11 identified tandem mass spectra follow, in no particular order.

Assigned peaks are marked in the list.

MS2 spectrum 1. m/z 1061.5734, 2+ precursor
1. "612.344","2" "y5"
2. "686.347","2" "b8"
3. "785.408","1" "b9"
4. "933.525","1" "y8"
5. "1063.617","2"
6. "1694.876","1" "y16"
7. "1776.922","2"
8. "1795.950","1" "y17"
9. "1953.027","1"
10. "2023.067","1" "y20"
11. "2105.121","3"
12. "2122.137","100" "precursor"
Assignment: VAGVTSGNVGYLAHAIHQVTK
Confidence: 0.90
Calculated mass: 2121.1331 Da; Share of listed intensity explained: 93%; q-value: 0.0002; Organism: Mus musculus; Termini: one end was not made by the enzyme

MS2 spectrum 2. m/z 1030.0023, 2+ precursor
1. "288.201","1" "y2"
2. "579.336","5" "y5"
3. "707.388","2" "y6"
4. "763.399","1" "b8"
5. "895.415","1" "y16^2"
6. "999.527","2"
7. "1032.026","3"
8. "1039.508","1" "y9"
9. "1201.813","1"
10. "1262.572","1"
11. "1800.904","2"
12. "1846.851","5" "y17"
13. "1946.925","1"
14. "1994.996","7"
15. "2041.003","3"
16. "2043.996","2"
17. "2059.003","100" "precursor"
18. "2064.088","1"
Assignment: IVGGSSVYQEAM(+15.99)NQPGHLR
Confidence: 0.90
Calculated mass: 2057.9953 Da; Share of listed intensity explained: 83%; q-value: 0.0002; Organism: Mus musculus; Termini: one end was not made by the enzyme

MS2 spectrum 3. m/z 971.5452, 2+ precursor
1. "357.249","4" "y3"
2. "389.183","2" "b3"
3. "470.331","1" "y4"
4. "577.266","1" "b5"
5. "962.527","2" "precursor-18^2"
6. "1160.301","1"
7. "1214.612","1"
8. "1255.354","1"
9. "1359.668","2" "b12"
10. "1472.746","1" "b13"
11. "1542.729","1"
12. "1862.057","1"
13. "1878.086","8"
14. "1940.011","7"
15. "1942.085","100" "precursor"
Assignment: M(+15.99)QITSLHSLNAFLLPIK
Confidence: 0.90
Calculated mass: 1941.0758 Da; Share of listed intensity explained: 84%; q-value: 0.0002; Organism: Mus musculus; Termini: one end was not made by the enzyme

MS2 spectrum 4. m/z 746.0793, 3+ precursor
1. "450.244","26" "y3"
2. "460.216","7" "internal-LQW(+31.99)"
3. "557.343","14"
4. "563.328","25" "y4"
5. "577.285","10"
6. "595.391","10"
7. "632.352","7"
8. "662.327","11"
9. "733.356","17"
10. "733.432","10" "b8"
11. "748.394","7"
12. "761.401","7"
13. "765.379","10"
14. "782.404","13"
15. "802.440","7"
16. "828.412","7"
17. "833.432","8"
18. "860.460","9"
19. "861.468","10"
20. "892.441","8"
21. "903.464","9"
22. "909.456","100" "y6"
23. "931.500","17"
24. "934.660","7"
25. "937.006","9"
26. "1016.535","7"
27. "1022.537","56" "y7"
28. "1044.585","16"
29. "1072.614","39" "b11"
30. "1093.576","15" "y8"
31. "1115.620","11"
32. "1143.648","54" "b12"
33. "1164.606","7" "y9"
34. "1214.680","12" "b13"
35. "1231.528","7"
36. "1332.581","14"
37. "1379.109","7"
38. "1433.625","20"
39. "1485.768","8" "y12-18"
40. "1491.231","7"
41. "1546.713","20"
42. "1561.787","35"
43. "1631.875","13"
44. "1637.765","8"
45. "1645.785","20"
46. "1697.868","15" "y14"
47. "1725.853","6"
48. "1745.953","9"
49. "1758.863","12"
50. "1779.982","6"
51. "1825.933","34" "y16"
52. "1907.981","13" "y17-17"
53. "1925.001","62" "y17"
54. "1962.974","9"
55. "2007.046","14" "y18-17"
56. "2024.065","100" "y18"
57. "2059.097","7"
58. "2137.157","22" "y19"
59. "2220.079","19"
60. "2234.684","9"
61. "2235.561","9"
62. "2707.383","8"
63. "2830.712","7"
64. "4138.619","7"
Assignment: VLVVGAHGPLEAALQW(+31.99)LFQR
Confidence: 0.85
Calculated mass: 2235.2164 Da; Share of listed intensity explained: 56%; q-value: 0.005; Organism: Mus musculus

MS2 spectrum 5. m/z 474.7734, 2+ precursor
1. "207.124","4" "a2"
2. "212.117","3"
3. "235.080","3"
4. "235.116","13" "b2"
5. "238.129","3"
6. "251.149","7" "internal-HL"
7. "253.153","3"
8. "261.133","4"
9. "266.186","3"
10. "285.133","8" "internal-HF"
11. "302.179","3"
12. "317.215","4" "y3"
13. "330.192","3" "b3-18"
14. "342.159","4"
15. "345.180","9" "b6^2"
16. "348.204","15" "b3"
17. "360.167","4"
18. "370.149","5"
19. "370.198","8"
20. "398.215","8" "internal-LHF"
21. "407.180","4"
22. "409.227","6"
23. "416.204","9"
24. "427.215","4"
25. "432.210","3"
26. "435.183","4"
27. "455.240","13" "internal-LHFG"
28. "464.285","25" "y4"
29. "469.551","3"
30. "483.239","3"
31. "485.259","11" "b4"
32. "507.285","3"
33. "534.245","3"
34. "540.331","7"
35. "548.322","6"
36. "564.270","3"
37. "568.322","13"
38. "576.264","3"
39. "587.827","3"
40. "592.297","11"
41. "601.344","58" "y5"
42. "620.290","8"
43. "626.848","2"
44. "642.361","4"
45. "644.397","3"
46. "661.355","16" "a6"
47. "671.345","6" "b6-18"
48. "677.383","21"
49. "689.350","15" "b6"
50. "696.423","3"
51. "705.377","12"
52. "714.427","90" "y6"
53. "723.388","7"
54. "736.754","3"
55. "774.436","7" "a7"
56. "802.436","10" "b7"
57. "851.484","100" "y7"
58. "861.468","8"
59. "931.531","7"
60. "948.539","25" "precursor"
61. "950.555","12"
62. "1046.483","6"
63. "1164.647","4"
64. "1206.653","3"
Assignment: PHLHFGLK
Confidence: 0.99
Calculated mass: 947.5341 Da; Share of listed intensity explained: 66%; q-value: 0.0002; Organism: Mus musculus; Termini: one end was not made by the enzyme

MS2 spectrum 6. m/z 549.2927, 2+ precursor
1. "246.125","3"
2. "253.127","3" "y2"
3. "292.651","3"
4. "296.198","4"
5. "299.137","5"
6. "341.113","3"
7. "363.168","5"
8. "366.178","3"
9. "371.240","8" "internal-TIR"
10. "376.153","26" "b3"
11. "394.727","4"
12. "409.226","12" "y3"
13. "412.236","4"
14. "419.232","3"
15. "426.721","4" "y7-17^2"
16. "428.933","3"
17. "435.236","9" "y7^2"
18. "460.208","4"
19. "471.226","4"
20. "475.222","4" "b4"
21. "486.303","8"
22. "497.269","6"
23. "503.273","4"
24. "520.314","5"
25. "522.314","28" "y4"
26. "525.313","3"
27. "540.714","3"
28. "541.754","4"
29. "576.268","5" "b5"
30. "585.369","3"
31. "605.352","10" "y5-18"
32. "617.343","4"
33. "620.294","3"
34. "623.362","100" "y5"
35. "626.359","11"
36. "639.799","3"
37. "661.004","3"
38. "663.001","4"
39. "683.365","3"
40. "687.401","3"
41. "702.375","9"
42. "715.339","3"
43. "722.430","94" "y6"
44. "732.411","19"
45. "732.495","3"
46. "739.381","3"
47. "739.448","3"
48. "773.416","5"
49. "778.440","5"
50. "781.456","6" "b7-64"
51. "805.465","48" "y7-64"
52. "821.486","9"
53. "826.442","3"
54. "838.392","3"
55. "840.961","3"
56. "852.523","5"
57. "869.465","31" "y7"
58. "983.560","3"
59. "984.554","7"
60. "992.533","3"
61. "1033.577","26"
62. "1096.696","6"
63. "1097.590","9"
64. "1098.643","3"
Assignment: DIM(+15.99)VTIRPH
Confidence: 0.99
Calculated mass: 1096.5699 Da; Share of listed intensity explained: 61%; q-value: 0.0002; Organism: Mus musculus; Termini: one end was not made by the enzyme

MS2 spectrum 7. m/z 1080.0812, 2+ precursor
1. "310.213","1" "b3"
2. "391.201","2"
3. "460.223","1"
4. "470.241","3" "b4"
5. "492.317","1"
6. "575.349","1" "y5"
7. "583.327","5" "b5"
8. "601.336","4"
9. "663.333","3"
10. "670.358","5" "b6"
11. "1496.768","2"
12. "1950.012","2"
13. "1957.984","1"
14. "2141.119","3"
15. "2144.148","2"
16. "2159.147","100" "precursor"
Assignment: PLVC(+57.02)ISPNASLFDAVSSLIR
Confidence: 0.90
Calculated mass: 2158.1456 Da; Share of listed intensity explained: 85%; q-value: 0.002; Organism: Mus musculus

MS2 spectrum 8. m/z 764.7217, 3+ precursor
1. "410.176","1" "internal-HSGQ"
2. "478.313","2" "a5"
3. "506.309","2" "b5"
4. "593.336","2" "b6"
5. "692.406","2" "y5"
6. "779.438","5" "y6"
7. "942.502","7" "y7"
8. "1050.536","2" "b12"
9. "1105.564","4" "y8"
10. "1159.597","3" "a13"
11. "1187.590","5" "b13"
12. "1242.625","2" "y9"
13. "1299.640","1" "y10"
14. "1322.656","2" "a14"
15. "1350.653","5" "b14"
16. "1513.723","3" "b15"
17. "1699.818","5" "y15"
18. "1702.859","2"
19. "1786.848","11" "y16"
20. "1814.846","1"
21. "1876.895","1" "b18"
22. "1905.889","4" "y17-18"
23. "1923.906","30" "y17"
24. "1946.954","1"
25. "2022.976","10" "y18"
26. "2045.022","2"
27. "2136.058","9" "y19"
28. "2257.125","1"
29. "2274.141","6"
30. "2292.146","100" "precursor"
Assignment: GVLVHSGQASGGHYYSYIIQR
Confidence: 0.99
Calculated mass: 2291.1447 Da; Share of listed intensity explained: 94%; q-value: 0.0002; Organism: Mus musculus; Termini: one end was not made by the enzyme

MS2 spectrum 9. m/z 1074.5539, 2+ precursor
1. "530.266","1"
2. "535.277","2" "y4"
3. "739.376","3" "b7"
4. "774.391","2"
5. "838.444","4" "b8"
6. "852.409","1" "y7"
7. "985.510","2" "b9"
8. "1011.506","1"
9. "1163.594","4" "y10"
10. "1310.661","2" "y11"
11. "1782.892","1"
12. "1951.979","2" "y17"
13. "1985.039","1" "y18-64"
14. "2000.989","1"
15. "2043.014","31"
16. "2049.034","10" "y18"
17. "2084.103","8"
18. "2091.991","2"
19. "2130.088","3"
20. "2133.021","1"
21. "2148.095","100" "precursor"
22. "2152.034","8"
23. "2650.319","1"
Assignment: VPPASTWVFPTLGIM(+15.99)HHNK
Confidence: 0.85
Calculated mass: 2147.0986 Da; Share of listed intensity explained: 68%; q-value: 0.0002; Organism: Mus musculus; Termini: one end was not made by the enzyme

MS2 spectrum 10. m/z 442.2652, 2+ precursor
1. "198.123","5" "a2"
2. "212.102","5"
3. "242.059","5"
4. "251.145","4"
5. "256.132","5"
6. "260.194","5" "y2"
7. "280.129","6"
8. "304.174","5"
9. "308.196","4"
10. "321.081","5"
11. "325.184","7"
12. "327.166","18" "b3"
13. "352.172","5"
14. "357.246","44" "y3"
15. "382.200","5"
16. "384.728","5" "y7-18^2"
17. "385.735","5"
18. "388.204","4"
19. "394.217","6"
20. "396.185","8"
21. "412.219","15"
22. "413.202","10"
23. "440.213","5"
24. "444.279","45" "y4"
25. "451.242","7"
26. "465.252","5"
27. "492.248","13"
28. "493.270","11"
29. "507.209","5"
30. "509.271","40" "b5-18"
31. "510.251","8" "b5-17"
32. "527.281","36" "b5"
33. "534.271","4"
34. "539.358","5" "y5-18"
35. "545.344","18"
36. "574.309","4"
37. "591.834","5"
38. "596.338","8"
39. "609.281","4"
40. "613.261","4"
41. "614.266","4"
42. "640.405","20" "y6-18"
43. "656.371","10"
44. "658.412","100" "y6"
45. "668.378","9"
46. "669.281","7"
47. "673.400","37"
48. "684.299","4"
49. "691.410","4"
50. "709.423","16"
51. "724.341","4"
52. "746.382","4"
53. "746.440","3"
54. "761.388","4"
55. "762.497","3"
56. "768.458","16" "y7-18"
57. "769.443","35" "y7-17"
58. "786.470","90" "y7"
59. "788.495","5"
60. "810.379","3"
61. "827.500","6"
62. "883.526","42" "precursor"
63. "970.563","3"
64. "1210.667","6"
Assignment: PQTLSPLK
Confidence: 0.99
Calculated mass: 882.5175 Da; Share of listed intensity explained: 61%; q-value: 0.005; Organism: Mus musculus; Termini: one end was not made by the enzyme

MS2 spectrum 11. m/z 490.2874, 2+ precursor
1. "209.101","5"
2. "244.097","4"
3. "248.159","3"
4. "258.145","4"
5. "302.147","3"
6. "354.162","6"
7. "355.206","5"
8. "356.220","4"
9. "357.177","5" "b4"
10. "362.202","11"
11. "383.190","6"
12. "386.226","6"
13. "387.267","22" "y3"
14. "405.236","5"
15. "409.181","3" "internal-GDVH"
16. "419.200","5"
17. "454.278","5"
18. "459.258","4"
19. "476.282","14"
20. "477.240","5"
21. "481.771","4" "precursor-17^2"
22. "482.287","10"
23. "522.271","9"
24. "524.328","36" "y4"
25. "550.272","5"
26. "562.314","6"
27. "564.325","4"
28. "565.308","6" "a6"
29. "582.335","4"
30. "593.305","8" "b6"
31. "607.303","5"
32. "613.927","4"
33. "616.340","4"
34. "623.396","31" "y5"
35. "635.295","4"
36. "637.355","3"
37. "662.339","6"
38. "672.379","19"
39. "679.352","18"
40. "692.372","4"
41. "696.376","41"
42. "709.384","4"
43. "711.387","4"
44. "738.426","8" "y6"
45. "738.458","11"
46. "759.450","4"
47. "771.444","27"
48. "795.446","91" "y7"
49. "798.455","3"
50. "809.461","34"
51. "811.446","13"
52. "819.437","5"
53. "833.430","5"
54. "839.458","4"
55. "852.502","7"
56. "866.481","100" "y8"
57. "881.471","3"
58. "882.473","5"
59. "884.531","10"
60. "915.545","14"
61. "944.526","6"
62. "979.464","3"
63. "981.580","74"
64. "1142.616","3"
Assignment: LAGDVHIVR
Confidence: 0.99
Calculated mass: 978.5611 Da; Share of listed intensity explained: 39%; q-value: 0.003; Organism: Mus musculus; Termini: one end was not made by the enzyme

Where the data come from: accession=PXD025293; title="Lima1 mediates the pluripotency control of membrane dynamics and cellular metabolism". The origin of the sample is Mus musculus. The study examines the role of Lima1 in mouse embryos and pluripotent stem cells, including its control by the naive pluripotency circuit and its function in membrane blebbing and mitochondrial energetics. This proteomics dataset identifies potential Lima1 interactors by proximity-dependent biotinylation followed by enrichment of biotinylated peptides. The enzyme used for digestion was trypsin. Instrument for these spectra: timsTOF Pro. Multiply charged fragments may be listed at their singly charged m/z, since the data were charge-deconvoluted.